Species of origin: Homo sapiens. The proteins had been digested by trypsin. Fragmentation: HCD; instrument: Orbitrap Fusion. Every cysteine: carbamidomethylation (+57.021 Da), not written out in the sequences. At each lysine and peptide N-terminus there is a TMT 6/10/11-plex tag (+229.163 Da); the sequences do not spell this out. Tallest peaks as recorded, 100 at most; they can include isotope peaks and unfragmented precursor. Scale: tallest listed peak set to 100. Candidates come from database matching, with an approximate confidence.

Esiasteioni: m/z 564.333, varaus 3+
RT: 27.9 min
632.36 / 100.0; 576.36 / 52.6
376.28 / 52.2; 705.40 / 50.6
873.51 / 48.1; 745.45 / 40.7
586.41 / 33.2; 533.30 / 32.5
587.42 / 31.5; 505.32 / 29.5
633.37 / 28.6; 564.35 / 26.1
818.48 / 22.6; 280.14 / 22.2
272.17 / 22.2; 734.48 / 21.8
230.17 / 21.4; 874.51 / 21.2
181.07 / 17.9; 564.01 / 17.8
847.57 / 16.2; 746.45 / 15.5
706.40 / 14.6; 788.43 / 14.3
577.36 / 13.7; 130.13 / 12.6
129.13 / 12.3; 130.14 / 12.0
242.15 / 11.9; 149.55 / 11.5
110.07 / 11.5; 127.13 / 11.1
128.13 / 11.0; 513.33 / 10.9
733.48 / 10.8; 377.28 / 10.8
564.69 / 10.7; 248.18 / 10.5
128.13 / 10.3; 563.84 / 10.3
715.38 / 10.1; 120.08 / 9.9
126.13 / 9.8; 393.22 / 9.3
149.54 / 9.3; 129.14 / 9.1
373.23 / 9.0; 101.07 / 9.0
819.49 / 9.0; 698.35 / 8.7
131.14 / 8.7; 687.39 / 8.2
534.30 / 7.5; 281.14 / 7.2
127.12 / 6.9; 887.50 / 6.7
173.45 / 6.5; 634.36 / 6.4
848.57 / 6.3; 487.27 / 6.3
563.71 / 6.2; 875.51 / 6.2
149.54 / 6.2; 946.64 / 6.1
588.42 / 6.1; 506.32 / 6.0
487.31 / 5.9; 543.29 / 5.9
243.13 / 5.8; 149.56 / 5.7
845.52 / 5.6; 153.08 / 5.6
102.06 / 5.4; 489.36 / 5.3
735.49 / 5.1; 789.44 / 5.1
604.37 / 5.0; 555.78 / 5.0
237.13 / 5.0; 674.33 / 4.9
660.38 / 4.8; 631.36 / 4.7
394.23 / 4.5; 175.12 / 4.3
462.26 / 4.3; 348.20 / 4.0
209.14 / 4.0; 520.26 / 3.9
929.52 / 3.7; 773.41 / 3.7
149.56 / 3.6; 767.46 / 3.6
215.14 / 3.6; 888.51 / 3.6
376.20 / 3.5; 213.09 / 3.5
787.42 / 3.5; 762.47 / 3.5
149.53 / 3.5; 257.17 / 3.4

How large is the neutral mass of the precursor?
Result 1689.977 Da; calc: (m/z − 1.00728) × 3.

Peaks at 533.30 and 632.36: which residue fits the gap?
A difference of 99.06 is observed; it matches valine (V), residue mass 99.07.

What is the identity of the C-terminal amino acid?
The residue is lysine (K).

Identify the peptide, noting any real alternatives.
TMAVLQIEAEK
How sure: 99%

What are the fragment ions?
Q immonium at 101.07 | E immonium at 102.06 | reporter ion at 126.13 | reporter ion at 127.12 | reporter ion at 127.13 | reporter ion at 128.13 | reporter ion at 128.13 | reporter ion at 129.13 | reporter ion at 129.14 | reporter ion at 130.13 | reporter ion at 130.14 | reporter ion at 131.14 | IE-CO internal at 215.14 | tag ion at 230.17 | LQ internal at 242.15 | IE internal at 243.13 | y1+ at 376.28 | y1+ 13C at 377.28 | b2+ at 462.26 | y2-H2O+ at 487.31 | y2+ at 505.32 | y2+ 13C at 506.32 | b3+ at 533.30 | b3+ 13C at 534.30 | y3+ at 576.36 | y3+ 13C at 577.36 | a4+ at 604.37 | b4+ at 632.36 | b4+ 13C at 633.37 | b4+ 13C2 at 634.36 | y4-H2O+ at 687.39 | y4+ at 705.40 | y4+ 13C at 706.40 | b5+ at 745.45 | b5+ 13C at 746.45 | y5+ at 818.48 | y5+ 13C at 819.49 | a6+ at 845.52 | b6+ at 873.51 | b6+ 13C at 874.51 | b6+ 13C2 at 875.51 | y6-NH3+ at 929.52

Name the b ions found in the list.
b2, b3, b4, b5 and b6.

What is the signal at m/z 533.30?
Identity of m/z 533.30: b3+ - the first 3 residues (TMA), charge 1+.